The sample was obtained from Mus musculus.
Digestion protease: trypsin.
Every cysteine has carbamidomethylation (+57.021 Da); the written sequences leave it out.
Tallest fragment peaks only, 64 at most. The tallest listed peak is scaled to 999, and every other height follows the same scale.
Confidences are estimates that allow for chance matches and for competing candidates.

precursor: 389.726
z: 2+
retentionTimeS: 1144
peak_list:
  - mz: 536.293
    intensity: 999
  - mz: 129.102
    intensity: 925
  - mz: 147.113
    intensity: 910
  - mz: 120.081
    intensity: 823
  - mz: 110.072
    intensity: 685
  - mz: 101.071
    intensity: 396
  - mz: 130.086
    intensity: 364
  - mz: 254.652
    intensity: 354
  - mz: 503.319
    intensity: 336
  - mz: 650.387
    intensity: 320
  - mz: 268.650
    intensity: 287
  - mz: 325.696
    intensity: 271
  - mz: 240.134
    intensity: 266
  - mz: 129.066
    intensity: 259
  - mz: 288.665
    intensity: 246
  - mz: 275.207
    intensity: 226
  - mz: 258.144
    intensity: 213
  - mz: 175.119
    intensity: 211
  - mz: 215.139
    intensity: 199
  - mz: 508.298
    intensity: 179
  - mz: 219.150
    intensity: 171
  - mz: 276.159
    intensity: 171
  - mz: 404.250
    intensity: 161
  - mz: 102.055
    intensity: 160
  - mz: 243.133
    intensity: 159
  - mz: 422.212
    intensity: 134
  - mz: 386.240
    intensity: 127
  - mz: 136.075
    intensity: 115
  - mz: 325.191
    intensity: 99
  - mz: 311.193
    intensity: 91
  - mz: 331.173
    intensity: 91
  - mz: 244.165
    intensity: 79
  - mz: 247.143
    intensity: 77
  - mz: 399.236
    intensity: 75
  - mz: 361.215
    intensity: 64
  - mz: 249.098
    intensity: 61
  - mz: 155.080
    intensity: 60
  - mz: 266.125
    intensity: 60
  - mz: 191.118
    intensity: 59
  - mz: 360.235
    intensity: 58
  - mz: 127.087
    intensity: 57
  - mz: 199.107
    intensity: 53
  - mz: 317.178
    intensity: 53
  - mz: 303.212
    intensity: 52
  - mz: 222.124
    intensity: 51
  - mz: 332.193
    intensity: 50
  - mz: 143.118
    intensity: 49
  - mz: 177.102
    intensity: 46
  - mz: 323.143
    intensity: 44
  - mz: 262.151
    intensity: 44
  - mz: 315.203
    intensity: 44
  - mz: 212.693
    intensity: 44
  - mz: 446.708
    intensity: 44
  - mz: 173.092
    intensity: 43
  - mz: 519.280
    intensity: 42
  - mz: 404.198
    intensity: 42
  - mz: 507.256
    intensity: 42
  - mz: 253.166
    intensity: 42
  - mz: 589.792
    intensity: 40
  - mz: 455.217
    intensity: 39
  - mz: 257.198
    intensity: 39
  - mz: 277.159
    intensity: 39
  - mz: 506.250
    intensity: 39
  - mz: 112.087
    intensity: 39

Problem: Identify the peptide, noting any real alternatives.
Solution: GAFVEKK
Conf.: confident

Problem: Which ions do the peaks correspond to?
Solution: 147.113 y_1, 275.207 y_2, 404.250 y_3, 503.319 y_4, 650.387 y_5, 325.696 y_5^2, 361.215 y_6^2, 129.066 b_2, 129.102 y_1-H2O, 130.086 y_1-NH3, 257.198 y_2-H2O, 386.240 y_3-H2O, 101.071 a_2, 102.055 Imm-E, 120.081 Imm-F

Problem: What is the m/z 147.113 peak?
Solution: m/z 147.113 is labelled y_1, which refers to the last residue (K), charge 1+.

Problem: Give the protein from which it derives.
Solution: Solute carrier family 12 member 7 (Slc12a7, Q9WVL3), residues 387 to 393; it is shared, with other genes numbering 1.